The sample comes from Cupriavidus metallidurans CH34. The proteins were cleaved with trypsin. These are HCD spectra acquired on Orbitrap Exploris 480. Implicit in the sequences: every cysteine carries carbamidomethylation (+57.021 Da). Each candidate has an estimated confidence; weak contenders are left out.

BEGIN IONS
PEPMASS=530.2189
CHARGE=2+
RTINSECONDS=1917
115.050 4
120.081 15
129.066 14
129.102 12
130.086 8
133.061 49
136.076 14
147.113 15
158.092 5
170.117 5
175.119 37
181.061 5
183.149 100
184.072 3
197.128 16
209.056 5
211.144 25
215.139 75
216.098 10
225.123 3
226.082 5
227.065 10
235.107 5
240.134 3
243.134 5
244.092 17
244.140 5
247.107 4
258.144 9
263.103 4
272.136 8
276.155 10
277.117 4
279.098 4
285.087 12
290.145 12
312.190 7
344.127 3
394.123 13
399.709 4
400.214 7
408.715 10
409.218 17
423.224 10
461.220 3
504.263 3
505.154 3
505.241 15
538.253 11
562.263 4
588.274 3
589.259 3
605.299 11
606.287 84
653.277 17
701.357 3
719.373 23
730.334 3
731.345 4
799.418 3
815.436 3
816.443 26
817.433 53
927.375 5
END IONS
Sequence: DQYDDFEK
Conf.: almost certain, 99%
Mods: none
Formula: C46H62N10O19
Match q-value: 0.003
From protein: thioredoxin-dependent peroxiredoxin (bcp, Q1LLX8)
Location: 53-60
Species: Cupriavidus metallidurans
Precursor neutral mass: 1058.423 Da
Identified fragments:
120.08,Imm-F
129.10,y1-H2O
130.09,y1-NH3
136.08,Imm-Y
147.11,y1
216.10,a2
226.08,b2-H2O
227.07,b2-NH3
244.09,b2
258.14,y2-H2O
276.16,y2
423.22,y3
505.15,b4-NH3
538.25,y4
653.28,y5
927.38,y7-NH3